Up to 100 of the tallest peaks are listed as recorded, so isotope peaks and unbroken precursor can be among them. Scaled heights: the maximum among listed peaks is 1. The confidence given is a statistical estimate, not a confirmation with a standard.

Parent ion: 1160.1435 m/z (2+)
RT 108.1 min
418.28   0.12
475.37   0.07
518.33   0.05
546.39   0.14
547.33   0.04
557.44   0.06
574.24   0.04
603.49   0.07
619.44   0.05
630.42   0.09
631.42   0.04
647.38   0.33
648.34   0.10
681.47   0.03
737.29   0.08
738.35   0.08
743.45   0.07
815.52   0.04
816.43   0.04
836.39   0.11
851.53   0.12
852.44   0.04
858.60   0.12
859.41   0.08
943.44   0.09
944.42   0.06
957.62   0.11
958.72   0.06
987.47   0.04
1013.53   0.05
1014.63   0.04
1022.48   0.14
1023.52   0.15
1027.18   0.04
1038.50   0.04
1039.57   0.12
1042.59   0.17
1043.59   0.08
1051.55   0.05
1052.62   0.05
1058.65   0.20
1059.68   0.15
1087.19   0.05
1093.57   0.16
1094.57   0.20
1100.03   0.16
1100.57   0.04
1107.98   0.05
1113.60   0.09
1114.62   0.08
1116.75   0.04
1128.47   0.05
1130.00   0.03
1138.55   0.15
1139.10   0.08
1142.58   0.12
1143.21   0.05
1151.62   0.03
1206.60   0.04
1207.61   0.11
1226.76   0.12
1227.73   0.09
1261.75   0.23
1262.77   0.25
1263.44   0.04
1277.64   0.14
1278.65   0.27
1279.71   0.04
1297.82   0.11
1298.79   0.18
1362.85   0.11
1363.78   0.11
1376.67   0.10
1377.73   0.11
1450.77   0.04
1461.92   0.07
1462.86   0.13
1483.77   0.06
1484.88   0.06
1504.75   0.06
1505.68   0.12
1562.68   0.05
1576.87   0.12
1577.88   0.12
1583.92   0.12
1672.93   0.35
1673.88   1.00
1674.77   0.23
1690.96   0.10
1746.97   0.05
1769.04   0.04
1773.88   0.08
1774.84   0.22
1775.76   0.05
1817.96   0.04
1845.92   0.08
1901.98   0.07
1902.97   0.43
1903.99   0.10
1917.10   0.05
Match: (tmtpro)-LGATPAQVALAWVYAQAER - 0.99
Mods: a TMTpro tag on the N-terminus | Molecular formula: C100[13C]7H168N26[15N]2O29 | Theoretical neutral mass: 2318.2708 Da | Intensity explained: 31% | Bond coverage: 13 of 18 | From protein: Aldo-keto reductase (KY5_0368, A0A291Q1L5) | Order not shown by the fragments: P5-A6, A15-R19
Interpreted peaks: 418.28 (b1); 475.37 (b2); 518.33 (a3); 546.39 (b3); 574.24 (y5); 619.44 (a4); 630.42 (y11-H2O++ or b4-NH3); 647.38 (b4); 648.34 (b4 iso1); 737.29 (y6); 815.52 (b6); 836.39 (y7); 943.44 (b7); 944.42 (b7 iso1); 1022.48 (y8); 1042.59 (b8); 1043.59 (b8 iso1); 1093.57 (y9); 1113.60 (b9); 1114.62 (b9 iso1); 1206.60 (y10); 1226.76 (b10); 1227.73 (b10 iso1); 1277.64 (y11); 1297.82 (b11); 1376.67 (y12); 1483.77 (b12); 1484.88 (b12 iso1); 1504.75 (y13); 1672.93 (y15); 1773.88 (y16); 1901.98 (y18); 1917.10 (a16)

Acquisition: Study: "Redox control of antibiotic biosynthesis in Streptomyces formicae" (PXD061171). Biological source: Streptomyces formicae. The sample: material: whole-cell biomass; medium: SFM agar; time: 5 days growth. The proteins had been digested by trypsin. Spectra were acquired by CID fragmentation; the instrument was Orbitrap Eclipse. Fragments were measured at unit resolution, so match them within 0.5 m/z.